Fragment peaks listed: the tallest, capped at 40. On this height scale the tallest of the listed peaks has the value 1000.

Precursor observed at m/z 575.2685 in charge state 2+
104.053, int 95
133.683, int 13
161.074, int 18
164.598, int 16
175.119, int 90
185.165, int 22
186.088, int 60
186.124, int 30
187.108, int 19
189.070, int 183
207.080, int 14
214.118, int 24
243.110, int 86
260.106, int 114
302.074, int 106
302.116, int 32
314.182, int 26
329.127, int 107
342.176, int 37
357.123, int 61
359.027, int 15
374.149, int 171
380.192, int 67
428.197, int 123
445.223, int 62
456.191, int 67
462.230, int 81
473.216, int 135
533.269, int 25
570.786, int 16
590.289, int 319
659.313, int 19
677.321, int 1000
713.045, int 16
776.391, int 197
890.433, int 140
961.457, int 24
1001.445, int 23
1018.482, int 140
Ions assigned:
ion	m/z
Imm-M	104.05
a(2)	161.07
y(1)	175.12
int AN	186.09
int NV-CO	186.12
int VS	187.11
b(2)	189.07
int NV	214.12
int GAN	243.11
b(3)	260.11
int GANV	342.18
b(4)-NH3	357.12
b(4)	374.15
a(5)	445.22
b(5)-NH3	456.19
y(4)	462.23
b(5)	473.22
y(5)	533.27
y(6)	590.29
y(7)-H2O	659.31
y(7)	677.32
y(8)	776.39
y(9)	890.43
y(11)	1018.48
Possible sequences: {"MGANVSGAGTER": "secure"}
Mods: none
Chemical formula: C44H76N16O18S
Mass error: -1.7 ppm
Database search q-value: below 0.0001
Source protein: UDP-N-acetylglucosamine 1-carboxyvinyltransferase (murA, A0A3Q8CYQ5)
Residues: 204-215
Order not fixed by the main ion series: G9-E11

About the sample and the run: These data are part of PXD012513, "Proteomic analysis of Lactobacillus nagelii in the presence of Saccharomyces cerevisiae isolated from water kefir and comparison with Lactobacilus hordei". Recorded for this sample: organism: Liquorilactobacillus hordei; strain: TMW 1.1822; material: whole culture cells; treatment: none (single culture); time: 10 hour; medium: water kefir medium. The sample was digested using trypsin. Acquisition: HCD on Q Exactive HF.